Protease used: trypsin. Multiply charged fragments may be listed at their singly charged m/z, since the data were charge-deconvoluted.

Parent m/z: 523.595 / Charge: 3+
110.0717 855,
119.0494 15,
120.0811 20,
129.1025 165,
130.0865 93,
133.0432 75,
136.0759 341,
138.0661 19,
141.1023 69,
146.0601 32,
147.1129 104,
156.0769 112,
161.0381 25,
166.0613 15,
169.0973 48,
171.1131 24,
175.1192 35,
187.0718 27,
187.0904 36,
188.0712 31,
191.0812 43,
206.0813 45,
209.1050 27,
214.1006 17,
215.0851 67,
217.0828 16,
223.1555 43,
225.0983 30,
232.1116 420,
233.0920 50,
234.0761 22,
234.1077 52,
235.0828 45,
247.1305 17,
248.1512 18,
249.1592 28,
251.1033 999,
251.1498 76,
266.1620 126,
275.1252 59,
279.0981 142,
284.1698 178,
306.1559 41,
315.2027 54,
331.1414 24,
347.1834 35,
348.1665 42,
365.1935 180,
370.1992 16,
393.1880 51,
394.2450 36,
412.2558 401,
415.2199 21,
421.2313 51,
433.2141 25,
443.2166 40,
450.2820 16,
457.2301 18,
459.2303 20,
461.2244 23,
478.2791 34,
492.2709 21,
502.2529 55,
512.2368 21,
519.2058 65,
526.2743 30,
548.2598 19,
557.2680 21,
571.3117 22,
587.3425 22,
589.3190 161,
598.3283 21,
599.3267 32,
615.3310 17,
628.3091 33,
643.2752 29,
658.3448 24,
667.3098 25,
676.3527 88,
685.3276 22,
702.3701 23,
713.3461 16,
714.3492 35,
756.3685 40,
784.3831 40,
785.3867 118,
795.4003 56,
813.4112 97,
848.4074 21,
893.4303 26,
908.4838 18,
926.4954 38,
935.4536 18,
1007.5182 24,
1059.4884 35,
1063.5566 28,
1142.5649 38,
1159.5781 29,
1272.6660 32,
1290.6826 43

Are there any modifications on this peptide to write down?
No.

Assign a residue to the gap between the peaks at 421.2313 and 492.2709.
Here the gap is 71.0396, a match for alanine (A) with its residue mass of 71.0371.

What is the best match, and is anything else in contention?
DYLNHLHSPAHHK (confident, 99%)

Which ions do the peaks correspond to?
y1 (147.1129) | y2 (284.1698) | y3 (421.2313) | y4 (492.2709) | y5 (589.3190) | y6 (676.3527) | y7 (813.4112) | y8 (926.4954) | y9 (1063.5566) | y11 (1290.6826) | b2 (279.0981) | b6 (756.3685) | b7 (893.4303) | y1-H2O (129.1025) | y1-NH3 (130.0865) | y2-H2O (266.1620) | y6-H2O (658.3448) | y7-H2O (795.4003) | y8-H2O (908.4838) | y10-H2O (1159.5781) | y11-H2O (1272.6660) | a2 (251.1033) | internal-PA-CO (141.1023) | internal-PA (169.0973) | internal-AH (209.1050) | internal-HL-CO (223.1555) | internal-HS (225.0983) | internal-HH-CO (247.1305) | internal-HL (251.1498) | internal-HH (275.1252) | internal-PAH (306.1559) | internal-LNH (365.1935) | internal-HSPA (393.1880) | internal-PAHH (443.2166) | internal-LNHL (478.2791) | internal-NHLH (502.2529) | imm H (110.0717) | imm Y (136.0759)